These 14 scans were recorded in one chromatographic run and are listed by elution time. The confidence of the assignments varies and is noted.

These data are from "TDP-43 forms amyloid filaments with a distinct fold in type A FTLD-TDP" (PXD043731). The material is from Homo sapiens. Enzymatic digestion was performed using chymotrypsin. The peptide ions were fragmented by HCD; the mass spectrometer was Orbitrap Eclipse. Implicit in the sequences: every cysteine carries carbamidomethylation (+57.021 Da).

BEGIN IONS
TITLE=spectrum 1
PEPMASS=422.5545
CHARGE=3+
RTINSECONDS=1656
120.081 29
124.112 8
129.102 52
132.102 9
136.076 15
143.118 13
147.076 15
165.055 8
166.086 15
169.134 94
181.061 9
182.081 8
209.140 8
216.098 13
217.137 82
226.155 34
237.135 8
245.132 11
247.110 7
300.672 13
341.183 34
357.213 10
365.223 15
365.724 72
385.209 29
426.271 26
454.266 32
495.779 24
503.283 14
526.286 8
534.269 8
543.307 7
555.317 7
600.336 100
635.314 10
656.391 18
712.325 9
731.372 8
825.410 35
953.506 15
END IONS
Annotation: y1 +F 166.086, y6 712.325, y7 +L 825.410, y8 +K 953.506, b2 +SQ 216.098, F immonium 120.081
Ranked matches:
* SQPKLDRTSSF - 0.90
Monoisotopic mass: 1264.6412 Da | Bonds covered: 5 of 10 | Protein's organism: Homo sapiens | Precursor neutral mass: 1264.642 Da

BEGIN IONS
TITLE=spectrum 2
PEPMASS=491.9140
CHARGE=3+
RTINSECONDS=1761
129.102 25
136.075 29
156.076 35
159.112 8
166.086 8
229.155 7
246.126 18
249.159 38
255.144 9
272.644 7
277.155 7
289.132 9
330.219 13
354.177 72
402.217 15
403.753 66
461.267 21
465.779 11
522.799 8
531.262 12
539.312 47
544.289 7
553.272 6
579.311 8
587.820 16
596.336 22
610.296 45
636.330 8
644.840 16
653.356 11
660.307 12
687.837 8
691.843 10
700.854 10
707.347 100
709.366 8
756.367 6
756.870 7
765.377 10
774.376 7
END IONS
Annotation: none
Ranked matches: no peptide assigned
Precursor neutral mass: 1472.720 Da

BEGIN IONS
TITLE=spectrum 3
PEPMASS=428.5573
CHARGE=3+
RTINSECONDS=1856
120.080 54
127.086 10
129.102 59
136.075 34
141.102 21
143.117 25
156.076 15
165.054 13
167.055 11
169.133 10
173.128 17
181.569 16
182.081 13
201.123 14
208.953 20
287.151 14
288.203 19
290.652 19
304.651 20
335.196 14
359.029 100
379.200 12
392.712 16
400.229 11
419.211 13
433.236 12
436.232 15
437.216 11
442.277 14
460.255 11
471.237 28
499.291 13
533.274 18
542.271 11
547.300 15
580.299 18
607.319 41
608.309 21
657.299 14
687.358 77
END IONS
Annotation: y3 +RDF 437.216, y5 +GL 607.319, y9³⁺ 379.200, b3 +FRD 419.211, b4 +K 547.300, y4-NH3 533.274, b2-NH3 287.151, F immonium 120.080
Ranked matches:
* FRDKEGLRDF at M+1 - 0.85
* another sequence or form - 0.15
Monoisotopic mass: 1281.6466 Da | Bonds covered: 5 of 9 | Protein's organism: Homo sapiens | Precursor neutral mass: 1282.650 Da (M+1 peak)

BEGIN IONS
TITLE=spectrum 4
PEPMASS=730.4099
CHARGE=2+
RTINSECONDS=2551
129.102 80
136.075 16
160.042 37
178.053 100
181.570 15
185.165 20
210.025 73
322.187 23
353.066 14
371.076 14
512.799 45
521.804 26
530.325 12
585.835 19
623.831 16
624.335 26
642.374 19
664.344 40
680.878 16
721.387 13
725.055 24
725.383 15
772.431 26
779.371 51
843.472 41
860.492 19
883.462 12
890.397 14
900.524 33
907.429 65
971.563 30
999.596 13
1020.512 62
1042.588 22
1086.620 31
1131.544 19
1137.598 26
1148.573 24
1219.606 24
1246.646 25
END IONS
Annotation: y4 530.325, y6 +NQ 772.431, y7 +K 900.524, y8 +V 999.596, y9 +S 1086.620, y10 +C 1246.646, y10²⁺ 623.831, a2 185.165, precursor-NH3²⁺ 721.387, y10²⁺ 13C 624.335
Ranked matches:
* VLCSVKNQERIL at M+1 - 0.99
Monoisotopic mass: 1457.8024 Da | Bonds covered: 6 of 11 | Protein's organism: Homo sapiens | Precursor neutral mass: 1458.805 Da (M+1 peak)

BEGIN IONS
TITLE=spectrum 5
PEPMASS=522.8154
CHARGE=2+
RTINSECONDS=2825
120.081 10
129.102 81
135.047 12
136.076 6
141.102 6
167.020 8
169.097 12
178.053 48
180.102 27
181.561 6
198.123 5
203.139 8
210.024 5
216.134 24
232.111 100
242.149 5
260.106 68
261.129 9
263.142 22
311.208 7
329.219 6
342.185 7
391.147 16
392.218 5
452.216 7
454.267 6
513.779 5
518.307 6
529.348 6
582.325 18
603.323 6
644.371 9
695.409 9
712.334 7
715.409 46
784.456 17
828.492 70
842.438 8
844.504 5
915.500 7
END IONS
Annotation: y4 529.348, y5 +D 644.371, y6 +A 715.409, y7 +L 828.492, b2 +SK 216.134, b3 +L 329.219, y2-H2O 242.149, b2-H2O 198.123, b3-H2O 311.208
Ranked matches:
* SKLADRIQL at M+1 - 0.99
Monoisotopic mass: 1042.6135 Da | Bonds covered: 4 of 8 | Precursor neutral mass: 1043.616 Da (M+1 peak)

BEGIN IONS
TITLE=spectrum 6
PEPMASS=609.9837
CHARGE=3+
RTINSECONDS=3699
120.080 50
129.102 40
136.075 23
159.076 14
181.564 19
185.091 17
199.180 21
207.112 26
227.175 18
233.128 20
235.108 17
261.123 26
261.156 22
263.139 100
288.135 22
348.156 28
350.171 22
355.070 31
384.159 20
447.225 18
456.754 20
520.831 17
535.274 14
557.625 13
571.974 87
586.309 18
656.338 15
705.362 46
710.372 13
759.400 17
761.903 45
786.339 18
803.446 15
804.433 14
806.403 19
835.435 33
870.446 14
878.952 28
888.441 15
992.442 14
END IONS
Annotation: y2 +NK 261.156, y6 759.400, y7 +E 888.441, y11²⁺ 705.362, y12²⁺ +I 761.903, y13²⁺ +F 835.435, y14²⁺ +S 878.952, y14³⁺ 586.309, b2 +AS 159.076, b7 803.446, b9²⁺ +HE 535.274, b11²⁺ +LE 656.338, y1-H2O 129.102, b3-H2O 288.135, F immonium 120.080
Ranked matches:
* ASFIERVHELEQQNK - 0.99
Monoisotopic mass: 1826.9275 Da | Bonds covered: 9 of 14 | Protein's organism: Homo sapiens | Precursor neutral mass: 1826.929 Da

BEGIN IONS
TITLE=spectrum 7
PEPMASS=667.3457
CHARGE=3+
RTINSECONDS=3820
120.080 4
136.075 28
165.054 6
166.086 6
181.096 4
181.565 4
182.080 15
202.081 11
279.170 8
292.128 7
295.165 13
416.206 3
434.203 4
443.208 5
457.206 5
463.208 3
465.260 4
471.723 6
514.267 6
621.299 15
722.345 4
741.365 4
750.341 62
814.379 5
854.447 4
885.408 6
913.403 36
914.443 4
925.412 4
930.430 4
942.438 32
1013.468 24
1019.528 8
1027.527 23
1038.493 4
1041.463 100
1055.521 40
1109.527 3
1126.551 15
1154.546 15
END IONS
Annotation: y1 +Y 182.080, b2 +SN 202.081, b7 814.379, b8 +Q 942.438, b8²⁺ 471.723, b9 +I 1055.521, b8-NH3 925.412, b8-NH3²⁺ 463.208, b9-NH3 1038.493, a8 914.443, a9 1027.527, F immonium 120.080, Y immonium 136.075
Ranked matches:
* SNINNRDQIIFMVGRGY at M+3 - 0.75
* another sequence or form - 0.25
Precursor neutral mass: 1999.015 Da (M+3 peak)

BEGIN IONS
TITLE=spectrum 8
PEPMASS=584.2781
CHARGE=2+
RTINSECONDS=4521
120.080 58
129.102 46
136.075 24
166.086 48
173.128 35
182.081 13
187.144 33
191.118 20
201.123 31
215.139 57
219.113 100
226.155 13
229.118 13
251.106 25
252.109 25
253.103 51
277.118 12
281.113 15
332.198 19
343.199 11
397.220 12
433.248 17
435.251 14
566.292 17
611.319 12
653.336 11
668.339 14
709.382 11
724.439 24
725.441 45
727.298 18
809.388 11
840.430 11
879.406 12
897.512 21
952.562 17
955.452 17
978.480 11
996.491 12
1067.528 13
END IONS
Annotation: y1 +F 166.086, y2 +D 281.113, y8 809.388, b7 611.319, b8 +G 668.339, F immonium 120.080
Ranked matches:
* GGKDGPVGFADF at M+1 - 0.90
Monoisotopic mass: 1165.5404 Da | Bonds covered: 5 of 11 | Protein's organism: Homo sapiens | Precursor neutral mass: 1166.542 Da (M+1 peak)

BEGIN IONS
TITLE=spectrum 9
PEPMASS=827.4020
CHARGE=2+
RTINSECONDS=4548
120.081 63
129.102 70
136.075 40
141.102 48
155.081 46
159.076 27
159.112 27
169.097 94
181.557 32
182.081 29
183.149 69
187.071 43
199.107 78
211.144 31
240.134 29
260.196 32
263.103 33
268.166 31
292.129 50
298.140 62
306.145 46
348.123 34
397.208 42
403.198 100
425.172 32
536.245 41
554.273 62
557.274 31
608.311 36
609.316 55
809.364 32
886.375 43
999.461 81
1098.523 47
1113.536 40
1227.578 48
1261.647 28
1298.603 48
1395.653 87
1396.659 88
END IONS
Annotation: y1 +Y 182.081, y7 886.375, y8 +I 999.461, y9 +V 1098.523, y10 +E 1227.578, y11 +A 1298.603, y12 +P 1395.653, b3-H2O 240.134, internal GIP 268.166, internal PAE 298.140, internal MDT 348.123, internal PAEV 397.208, Y immonium 136.075, y12 13C 1396.659
Ranked matches:
* SGIPAEVINRSMDTY at M+1 - 0.99
Monoisotopic mass: 1651.7876 Da | Bonds covered: 7 of 14 | Protein's organism: Homo sapiens | Precursor neutral mass: 1652.789 Da (M+1 peak)

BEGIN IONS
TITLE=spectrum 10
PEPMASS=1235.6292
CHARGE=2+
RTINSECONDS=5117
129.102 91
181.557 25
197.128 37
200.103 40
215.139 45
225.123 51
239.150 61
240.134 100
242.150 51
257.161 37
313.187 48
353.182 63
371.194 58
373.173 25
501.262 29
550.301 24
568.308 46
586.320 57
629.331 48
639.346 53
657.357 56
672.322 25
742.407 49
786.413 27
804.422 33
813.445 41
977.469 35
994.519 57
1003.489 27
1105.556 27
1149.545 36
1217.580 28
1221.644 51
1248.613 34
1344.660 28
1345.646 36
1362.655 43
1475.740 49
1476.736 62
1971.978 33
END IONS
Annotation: y9 994.519, y11 +NI 1221.644, b3 +ELQ 371.194, b5 +KS 586.320, b6 +A 657.357, b7 +F 804.422, b10 +SEE 1149.545, b11 +V 1248.613, b12 +N 1362.655, b13 +I 1475.740, y18-NH3²⁺ 977.469, y20-NH3²⁺ 1105.556, b2-H2O 225.123, b3-H2O 353.182, b5-H2O 568.308, b6-H2O 639.346, b7-H2O 786.413, a2 215.139, internal AQ 200.103, internal LQ 242.150, internal QK 257.161, internal AQL 313.187, internal TAEA 373.173, b13 13C 1476.736
Ranked matches:
* ELQKSAFSEEVNIKTAEAQLAY at M+1 - 0.90
Monoisotopic mass: 2468.2435 Da | Bonds covered: 8 of 21 | Protein's organism: Homo sapiens | Precursor neutral mass: 2469.244 Da (M+1 peak)

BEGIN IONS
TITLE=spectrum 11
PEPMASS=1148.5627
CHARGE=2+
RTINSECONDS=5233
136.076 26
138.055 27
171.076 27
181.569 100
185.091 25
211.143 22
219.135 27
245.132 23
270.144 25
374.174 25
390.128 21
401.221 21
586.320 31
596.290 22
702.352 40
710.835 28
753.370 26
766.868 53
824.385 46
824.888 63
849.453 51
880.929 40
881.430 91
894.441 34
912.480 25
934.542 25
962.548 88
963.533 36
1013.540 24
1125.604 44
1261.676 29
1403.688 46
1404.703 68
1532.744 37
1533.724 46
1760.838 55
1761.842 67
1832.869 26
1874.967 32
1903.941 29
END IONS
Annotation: y2 +SL 219.135, b2 +IP 211.143, b9 962.548, b10 +Y 1125.604, b12 +YD 1403.688, b12²⁺ 702.352, b13 +E 1532.744, b13²⁺ 766.868, b15 +LD 1760.838, b15²⁺ 880.929, a9 934.542, Y immonium 136.076, b15²⁺ 13C 881.430, b12 13C 1404.703, b15 13C 1761.842
Ranked matches:
* IPSPSRQPVYYDELDAASSSL at M+1 - 0.90
Monoisotopic mass: 2294.1067 Da | Bonds covered: 7 of 20 | Protein's organism: Homo sapiens | Precursor neutral mass: 2295.111 Da (M+1 peak)

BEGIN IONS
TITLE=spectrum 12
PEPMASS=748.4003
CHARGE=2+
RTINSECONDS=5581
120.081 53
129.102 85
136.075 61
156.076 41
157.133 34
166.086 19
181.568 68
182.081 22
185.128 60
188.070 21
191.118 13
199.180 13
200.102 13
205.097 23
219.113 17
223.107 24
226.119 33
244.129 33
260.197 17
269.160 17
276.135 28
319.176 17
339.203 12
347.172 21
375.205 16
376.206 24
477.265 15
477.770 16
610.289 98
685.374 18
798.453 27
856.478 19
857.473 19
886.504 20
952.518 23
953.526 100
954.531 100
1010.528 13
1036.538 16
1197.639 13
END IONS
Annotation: y1 +Y 182.081, y5 610.289, y9 1036.538, b2 +FA 219.113, b3 +G 276.135, b4 +A 347.172, a2 191.118, a4 319.176, internal AGA 200.102, F immonium 120.081, Y immonium 136.075
Ranked matches:
* FAGAIGQKLPPFSY - 0.90
Monoisotopic mass: 1494.7871 Da | Bonds covered: 6 of 13 | Protein's organism: Homo sapiens | Precursor neutral mass: 1494.786 Da

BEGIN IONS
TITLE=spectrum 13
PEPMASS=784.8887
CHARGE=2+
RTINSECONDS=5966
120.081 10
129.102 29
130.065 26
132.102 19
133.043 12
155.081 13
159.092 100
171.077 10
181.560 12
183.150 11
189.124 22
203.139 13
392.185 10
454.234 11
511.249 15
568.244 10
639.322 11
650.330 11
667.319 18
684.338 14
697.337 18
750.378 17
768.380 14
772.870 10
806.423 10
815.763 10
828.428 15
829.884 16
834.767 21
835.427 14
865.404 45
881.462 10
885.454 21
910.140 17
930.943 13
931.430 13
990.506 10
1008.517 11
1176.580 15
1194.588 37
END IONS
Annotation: y2 +AV 189.124, y8 828.428, y9 +G 885.454, b8 684.338, b12 1008.517, b14 +GE 1194.588, b7-NH3 568.244, b8-NH3 667.319, b12-H2O 990.506, b14-H2O 1176.580, a2 129.102, internal PGLGE 454.234, W immonium 159.092
Ranked matches:
* GVGNEAGVGPGLGEWAV - 0.90
Monoisotopic mass: 1567.7631 Da | Bonds covered: 5 of 16 | Protein's organism: Homo sapiens | Precursor neutral mass: 1567.763 Da

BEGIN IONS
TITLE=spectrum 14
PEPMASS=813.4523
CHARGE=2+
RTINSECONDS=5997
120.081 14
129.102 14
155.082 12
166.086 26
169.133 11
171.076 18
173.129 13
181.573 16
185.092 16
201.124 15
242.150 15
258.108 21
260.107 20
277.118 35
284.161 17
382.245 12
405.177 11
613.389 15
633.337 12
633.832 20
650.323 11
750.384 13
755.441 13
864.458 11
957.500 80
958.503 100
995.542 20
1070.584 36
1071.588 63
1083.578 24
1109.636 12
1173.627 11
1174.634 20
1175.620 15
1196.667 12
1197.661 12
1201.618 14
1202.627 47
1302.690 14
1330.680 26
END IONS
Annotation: y3 +HLL 382.245, y9 995.542, b2-H2O 185.092, b3-H2O 284.161
Ranked matches:
* TTVSQITAIEAQHLL at M+1 - 0.60
* VETVIQENVGAQKIP at M+1 - 0.10
* another sequence or form - 0.30
Precursor neutral mass: 1624.890 Da (M+1 peak)